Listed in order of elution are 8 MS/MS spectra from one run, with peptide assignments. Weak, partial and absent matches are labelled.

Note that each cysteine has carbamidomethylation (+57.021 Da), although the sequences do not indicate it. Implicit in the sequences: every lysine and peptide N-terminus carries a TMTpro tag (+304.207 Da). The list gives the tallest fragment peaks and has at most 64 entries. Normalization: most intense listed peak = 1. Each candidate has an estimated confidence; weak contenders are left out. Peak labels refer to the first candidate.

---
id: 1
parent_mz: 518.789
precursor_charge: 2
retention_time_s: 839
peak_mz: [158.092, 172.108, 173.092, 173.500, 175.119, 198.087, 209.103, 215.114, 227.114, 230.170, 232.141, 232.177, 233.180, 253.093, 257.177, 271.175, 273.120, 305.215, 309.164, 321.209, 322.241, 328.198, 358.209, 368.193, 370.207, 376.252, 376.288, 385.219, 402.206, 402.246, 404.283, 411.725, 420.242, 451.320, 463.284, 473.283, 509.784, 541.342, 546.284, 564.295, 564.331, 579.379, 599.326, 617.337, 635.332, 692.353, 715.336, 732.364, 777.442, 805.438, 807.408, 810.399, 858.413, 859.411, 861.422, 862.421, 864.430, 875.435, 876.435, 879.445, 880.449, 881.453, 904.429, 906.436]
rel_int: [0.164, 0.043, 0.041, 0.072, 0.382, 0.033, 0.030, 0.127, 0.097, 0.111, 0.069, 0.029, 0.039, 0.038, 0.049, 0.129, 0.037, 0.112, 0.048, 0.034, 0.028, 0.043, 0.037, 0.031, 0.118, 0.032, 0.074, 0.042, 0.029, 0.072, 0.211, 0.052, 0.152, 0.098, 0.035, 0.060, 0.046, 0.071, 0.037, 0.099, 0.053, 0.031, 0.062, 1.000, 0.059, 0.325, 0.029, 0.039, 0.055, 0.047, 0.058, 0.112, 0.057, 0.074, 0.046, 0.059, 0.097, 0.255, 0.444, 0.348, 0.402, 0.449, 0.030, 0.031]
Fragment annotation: 175.119 (y1), 232.141 (y2), 402.246 (y4), 473.283 (y5), 617.337 (y7), 420.242 (b1), 564.295 (b3), 635.332 (b4), 692.353 (b5), 805.438 (b6), 158.092 (y1-NH3), 215.114 (y2-NH3), 328.198 (y3-NH3), 385.219 (y4-NH3), 599.326 (y7-H2O), 546.284 (b3-H2O), 777.442 (a6), 509.784 (parent-H2O++), 273.120 (internal-GSAG), 305.215 (intact tag)
Assignment: DGSAGLGR
Probability: 0.85

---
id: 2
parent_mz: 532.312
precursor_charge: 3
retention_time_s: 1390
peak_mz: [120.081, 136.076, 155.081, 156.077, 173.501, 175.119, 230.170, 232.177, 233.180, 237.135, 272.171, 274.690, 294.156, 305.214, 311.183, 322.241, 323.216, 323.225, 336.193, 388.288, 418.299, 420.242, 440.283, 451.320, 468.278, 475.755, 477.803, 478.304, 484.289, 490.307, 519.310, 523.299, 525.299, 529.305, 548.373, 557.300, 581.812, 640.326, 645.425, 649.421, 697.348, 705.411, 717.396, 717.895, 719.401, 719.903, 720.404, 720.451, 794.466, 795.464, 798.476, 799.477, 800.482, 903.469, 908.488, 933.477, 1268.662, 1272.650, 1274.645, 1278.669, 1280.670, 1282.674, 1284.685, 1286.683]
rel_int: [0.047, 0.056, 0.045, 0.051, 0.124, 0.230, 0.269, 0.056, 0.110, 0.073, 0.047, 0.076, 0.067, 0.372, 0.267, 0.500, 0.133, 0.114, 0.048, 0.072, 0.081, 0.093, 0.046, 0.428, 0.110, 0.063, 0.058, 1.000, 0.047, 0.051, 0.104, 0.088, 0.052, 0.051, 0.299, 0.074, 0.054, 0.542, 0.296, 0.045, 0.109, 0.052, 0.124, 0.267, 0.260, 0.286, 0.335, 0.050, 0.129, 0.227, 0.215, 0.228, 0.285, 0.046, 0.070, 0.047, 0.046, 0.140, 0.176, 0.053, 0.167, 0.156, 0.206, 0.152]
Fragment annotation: 451.320 (y1), 548.373 (y2), 274.690 (y2++), 645.425 (y3), 323.216 (y3++), 478.304 (y6++), 468.278 (b1), 525.299 (b2), 640.326 (b3), 697.348 (b4), 475.755 (b6++), 933.477 (b6-NH3), 440.283 (a1), 311.183 (internal-GPR), 136.076 (Y immonium), 305.214 (intact tag)
Assignment: YGDGPRPPK
Probability: 0.95

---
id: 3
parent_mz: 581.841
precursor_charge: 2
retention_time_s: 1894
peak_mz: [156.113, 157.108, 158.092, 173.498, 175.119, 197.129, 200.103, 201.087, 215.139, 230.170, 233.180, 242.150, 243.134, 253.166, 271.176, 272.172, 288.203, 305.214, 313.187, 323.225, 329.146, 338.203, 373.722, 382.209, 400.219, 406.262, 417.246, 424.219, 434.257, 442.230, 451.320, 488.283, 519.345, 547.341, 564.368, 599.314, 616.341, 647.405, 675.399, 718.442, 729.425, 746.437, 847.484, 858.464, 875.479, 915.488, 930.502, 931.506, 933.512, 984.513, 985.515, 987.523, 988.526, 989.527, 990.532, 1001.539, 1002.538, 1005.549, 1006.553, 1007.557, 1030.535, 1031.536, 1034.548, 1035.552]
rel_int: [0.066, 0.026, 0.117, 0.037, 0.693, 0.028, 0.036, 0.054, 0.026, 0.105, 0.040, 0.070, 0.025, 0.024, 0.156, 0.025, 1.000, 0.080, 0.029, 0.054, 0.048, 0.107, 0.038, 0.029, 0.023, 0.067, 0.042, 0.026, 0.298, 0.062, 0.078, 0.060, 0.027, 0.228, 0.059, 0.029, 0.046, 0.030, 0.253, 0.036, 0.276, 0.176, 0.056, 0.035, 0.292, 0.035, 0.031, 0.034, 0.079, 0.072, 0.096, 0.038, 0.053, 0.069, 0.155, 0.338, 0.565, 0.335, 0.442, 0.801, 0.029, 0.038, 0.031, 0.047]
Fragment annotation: 175.119 (y1), 288.203 (y2), 417.246 (y3), 488.283 (y4), 616.341 (y5), 729.425 (y6), 434.257 (b1), 547.341 (b2), 675.399 (b3), 746.437 (b4), 875.479 (b5), 157.108 (y1-H2O), 158.092 (y1-NH3), 271.176 (y2-NH3), 400.219 (y3-NH3), 599.314 (y5-NH3), 406.262 (a1), 519.345 (a2), 647.405 (a3), 718.442 (a4), 847.484 (a5), 200.103 (internal-QA), 201.087 (internal-AE), 215.139 (internal-EI-CO), 242.150 (internal-LQ), 243.134 (internal-EI), 313.187 (internal-LQA), 329.146 (internal-QAE), 442.230 (internal-LQAE), 305.214 (intact tag)
Assignment: ELQAEIR
Probability: 0.60
Runners-up: ELQAELR (prob. 0.15); EIQAEIR (prob. 0.15)

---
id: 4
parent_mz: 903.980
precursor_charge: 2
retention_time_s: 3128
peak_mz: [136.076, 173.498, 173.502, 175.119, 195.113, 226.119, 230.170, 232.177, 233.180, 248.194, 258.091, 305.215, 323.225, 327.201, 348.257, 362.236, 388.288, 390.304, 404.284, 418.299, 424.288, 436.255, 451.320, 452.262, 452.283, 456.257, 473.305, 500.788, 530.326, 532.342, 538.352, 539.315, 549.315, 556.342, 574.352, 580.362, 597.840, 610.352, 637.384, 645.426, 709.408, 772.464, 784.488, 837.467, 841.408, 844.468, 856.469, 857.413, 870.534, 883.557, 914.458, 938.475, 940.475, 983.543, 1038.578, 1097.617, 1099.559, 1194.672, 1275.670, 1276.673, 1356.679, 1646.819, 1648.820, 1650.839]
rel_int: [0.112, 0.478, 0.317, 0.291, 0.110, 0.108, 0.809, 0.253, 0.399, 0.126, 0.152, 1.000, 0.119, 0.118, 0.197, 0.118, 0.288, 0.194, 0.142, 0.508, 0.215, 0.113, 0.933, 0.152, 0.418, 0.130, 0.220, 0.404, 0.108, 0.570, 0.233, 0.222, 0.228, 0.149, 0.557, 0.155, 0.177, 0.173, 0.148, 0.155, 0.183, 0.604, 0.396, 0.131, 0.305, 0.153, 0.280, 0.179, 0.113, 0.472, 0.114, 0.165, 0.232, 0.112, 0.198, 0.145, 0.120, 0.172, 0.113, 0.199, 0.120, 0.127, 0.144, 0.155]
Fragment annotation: 451.320 (y1), 580.362 (y2), 709.408 (y3), 837.467 (y4), 452.283 (b1), 539.315 (b2), 610.352 (b3), 857.413 (b5), 424.288 (a1), 305.215 (intact tag)
Assignment: FSACSLQEEK
Probability: 0.95

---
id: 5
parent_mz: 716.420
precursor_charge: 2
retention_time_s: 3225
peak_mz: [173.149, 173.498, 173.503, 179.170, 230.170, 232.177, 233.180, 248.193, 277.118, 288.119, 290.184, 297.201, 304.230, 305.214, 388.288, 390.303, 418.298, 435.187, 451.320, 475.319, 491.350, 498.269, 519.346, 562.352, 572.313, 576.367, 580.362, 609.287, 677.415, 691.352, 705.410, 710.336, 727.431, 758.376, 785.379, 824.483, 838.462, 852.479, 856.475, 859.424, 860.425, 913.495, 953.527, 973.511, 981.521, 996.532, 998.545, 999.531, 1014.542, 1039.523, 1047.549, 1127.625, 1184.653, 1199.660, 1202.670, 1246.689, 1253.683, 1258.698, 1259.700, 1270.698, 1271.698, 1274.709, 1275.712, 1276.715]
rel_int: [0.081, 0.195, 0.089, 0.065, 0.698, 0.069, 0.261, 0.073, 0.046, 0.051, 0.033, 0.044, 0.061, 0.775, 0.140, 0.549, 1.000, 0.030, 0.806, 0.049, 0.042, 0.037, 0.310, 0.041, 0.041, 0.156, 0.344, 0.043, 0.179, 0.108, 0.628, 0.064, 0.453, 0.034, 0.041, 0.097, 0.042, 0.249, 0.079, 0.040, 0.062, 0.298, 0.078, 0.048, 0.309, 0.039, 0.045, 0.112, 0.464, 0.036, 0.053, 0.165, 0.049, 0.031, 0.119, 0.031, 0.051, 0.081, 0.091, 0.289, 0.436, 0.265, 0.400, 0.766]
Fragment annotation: 451.320 (y1), 580.362 (y2), 727.431 (y3), 856.475 (y4), 1014.542 (y6), 418.298 (b1), 475.319 (b2), 576.367 (b3), 705.410 (b4), 852.479 (b5), 981.521 (b6), 562.352 (y2-H2O), 838.462 (y4-H2O), 996.532 (y6-H2O), 390.303 (a1), 677.415 (a4), 824.483 (a5), 953.527 (a6), 277.118 (internal-EF), 288.119 (internal-GTE), 435.187 (internal-GTEF), 305.214 (intact tag)
Assignment: IGTEFEK
Probability: 0.50

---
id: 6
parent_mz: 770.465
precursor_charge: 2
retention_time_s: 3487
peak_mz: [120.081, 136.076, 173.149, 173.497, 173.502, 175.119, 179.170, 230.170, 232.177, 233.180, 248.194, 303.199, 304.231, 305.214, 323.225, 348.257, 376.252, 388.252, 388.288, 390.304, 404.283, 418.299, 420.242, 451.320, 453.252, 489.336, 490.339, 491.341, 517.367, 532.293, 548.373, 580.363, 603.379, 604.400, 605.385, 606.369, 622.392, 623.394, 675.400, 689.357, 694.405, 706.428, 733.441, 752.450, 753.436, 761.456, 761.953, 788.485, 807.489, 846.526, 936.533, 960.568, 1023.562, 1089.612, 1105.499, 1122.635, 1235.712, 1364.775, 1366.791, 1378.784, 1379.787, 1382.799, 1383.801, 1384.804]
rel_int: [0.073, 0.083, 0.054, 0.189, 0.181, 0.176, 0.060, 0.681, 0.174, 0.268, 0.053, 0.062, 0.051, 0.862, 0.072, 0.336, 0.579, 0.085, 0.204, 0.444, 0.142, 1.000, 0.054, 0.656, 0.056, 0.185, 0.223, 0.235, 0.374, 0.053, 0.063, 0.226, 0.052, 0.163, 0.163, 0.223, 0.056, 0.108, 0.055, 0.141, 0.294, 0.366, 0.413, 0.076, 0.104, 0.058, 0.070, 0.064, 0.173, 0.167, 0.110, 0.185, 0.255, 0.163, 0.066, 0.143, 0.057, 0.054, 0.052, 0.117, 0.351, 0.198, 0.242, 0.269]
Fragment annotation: 451.320 (y1), 580.363 (y2), 694.405 (y3), 807.489 (y4), 936.533 (y5), 1023.562 (y6), 1122.635 (y7), 418.299 (b1), 517.367 (b2), 604.400 (b3), 733.441 (b4), 846.526 (b5), 960.568 (b6), 1089.612 (b7), 390.304 (a1), 761.456 (parent-H2O++), 761.953 (parent-NH3++), 305.214 (intact tag)
Assignment: LVSELNEK
Probability: 0.95

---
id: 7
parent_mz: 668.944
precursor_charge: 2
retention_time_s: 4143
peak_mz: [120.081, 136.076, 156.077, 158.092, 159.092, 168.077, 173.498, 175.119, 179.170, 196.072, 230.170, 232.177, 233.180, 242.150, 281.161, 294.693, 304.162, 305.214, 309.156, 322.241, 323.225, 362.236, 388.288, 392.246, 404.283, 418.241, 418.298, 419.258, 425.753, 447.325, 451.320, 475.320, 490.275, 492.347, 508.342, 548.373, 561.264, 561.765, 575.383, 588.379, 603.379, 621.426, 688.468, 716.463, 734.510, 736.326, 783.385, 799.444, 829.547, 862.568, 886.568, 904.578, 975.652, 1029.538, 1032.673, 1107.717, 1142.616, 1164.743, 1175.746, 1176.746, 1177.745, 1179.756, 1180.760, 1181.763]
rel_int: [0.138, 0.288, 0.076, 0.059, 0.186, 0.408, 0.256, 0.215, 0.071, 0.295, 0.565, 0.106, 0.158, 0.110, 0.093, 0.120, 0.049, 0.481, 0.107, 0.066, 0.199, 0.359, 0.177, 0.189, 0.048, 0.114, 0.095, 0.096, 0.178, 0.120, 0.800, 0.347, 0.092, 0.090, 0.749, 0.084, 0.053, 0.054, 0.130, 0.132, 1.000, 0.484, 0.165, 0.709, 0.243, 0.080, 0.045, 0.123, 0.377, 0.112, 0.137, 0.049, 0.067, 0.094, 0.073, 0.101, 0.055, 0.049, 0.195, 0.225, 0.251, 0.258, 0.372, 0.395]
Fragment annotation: 451.320 (y1), 508.342 (y2), 621.426 (y3), 734.510 (y4), 862.568 (y5), 975.652 (y6), 362.236 (b1), 475.320 (b2), 603.379 (b3), 716.463 (b4), 829.547 (b5), 886.568 (b6), 447.325 (a2), 575.383 (a3), 688.468 (a4), 242.150 (internal-LQ), 305.214 (intact tag)
Assignment: GLQILGK
Probability: 0.90

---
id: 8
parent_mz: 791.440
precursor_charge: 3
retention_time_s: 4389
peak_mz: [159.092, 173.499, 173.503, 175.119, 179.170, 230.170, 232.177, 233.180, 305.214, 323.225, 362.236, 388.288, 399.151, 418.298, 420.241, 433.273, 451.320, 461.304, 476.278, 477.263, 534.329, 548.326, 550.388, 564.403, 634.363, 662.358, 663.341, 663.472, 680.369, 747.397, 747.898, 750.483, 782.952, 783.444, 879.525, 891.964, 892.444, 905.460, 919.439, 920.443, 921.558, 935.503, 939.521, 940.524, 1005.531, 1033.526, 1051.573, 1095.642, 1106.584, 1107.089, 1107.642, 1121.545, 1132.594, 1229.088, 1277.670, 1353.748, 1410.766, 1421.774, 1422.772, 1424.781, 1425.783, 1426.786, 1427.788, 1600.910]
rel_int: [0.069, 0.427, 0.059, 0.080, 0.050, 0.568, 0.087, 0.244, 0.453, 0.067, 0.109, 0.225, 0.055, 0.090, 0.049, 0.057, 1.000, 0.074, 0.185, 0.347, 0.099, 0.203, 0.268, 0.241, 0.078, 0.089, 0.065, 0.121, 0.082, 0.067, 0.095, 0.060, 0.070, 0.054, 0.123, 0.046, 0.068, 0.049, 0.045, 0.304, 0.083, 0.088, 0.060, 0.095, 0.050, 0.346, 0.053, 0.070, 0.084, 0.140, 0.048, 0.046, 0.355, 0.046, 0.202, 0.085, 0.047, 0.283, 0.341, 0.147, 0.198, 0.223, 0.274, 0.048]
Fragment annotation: 451.320 (y1), 564.403 (y2), 750.483 (y3), 879.525 (y4), 1051.573 (y6), 1277.670 (y8), 362.236 (b1), 477.263 (b2), 663.341 (b3), 1095.642 (b4), 548.326 (b4++), 747.397 (b8++), 939.521 (y10-H2O++), 399.151 (internal-PEGD), 159.092 (W immonium), 305.214 (intact tag), 747.898 (b8++ isotope)
Assignment: GDWKPEGDEWLK
Probability: 0.99

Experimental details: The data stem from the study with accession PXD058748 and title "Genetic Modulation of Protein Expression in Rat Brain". This one is from Rattus norvegicus. Conditions of this sample: material: whole brain. The proteins underwent trypsin digestion. Peptides were fragmented with HCD and the spectra were recorded on Orbitrap Fusion.